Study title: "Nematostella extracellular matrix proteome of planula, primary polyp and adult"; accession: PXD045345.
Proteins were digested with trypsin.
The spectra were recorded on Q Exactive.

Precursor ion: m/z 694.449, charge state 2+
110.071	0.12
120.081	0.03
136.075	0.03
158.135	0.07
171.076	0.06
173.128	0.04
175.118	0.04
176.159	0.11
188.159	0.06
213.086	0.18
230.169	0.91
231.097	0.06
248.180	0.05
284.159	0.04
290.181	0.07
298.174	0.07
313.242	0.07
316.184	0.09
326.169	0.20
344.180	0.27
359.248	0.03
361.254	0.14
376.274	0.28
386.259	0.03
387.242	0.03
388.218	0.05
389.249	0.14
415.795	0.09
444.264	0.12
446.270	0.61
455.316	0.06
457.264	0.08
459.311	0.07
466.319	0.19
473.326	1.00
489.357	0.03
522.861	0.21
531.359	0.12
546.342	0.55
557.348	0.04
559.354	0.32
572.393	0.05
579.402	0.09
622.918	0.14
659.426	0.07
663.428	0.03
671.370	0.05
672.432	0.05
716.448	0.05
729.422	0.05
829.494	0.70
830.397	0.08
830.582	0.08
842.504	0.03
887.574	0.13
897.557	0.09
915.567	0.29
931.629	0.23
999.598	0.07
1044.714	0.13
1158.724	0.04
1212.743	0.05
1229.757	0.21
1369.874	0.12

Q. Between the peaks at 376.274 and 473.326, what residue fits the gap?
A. That is a gap of 97.052, so it matches proline (P) (residue mass 97.053).

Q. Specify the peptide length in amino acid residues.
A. It contains 8 residues.

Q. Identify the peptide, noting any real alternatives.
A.
1. [+42.0106]-TSLLTK[+229.1629]PK[+229.1629] 0.99

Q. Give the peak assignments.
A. {"473.326": "y(2)", "230.169": "intact tag", "915.567": "b(6)", "376.274": "y(1)", "344.180": "b(3)", "931.629": "y(4)", "522.861": "y(5)++", "326.169": "b(3)-H2O", "466.319": "y(4)++", "213.086": "b(2)-H2O", "622.918": "y(7)++", "887.574": "a(6)", "1044.714": "y(5)", "579.402": "y(6)++", "897.557": "b(6)-H2O", "316.184": "a(3)", "830.582": "y(3)", "457.264": "b(4)", "231.097": "b(2)", "455.316": "y(2)-H2O", "572.393": "internal-LTK[+229.1629]", "359.248": "y(1)-NH3"}

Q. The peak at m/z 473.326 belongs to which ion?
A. The peak at m/z 473.326 is assigned to y(2), which represents the last 2 residues (PK), charge 1+.

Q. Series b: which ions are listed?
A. b2, b3, b4 and b6.

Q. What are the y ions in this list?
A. y1, y2, y3, y4, y5, y6 and y7.

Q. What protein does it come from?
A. Small nuclear ribonucleoprotein Sm D2 (NEMVEDRAFT_v1g247177, A7SSP8), residues 2 to 9.